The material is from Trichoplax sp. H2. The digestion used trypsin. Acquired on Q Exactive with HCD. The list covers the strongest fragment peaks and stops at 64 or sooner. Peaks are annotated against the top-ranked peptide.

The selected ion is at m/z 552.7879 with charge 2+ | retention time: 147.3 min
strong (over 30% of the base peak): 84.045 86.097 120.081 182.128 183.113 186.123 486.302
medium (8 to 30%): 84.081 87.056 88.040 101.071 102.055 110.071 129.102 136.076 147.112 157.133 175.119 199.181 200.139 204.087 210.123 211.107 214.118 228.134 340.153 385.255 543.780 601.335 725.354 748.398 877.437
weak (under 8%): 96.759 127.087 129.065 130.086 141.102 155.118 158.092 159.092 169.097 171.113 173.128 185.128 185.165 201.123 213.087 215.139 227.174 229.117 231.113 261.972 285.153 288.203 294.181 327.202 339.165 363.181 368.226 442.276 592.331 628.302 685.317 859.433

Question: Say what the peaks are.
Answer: [(175.119, "y1"), (288.203, "y2"), (385.255, "y3"), (486.302, "y4"), (601.335, "y5"), (748.398, "y6"), (877.437, "y7"), (228.134, "b2"), (158.092, "y1-NH3"), (368.226, "y3-NH3"), (859.433, "y7-H2O"), (210.123, "b2-H2O"), (211.107, "b2-NH3"), (339.165, "b3-H2O"), (340.153, "b3-NH3"), (101.071, "a1"), (200.139, "a2"), (543.780, "prec-H2O^2"), (201.123, "internal-VE-CO"), (229.117, "internal-VE"), (84.045, "imm E-H2O"), (86.097, "imm L/I"), (88.040, "imm D"), (102.055, "imm E"), (120.081, "imm F")]

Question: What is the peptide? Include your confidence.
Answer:
1. QVEFDTPIR (confidence 99%)

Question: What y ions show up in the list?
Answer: y1, y2, y3, y4, y5, y6 and y7.

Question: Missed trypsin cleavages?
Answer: No.

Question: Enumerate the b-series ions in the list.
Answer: b2.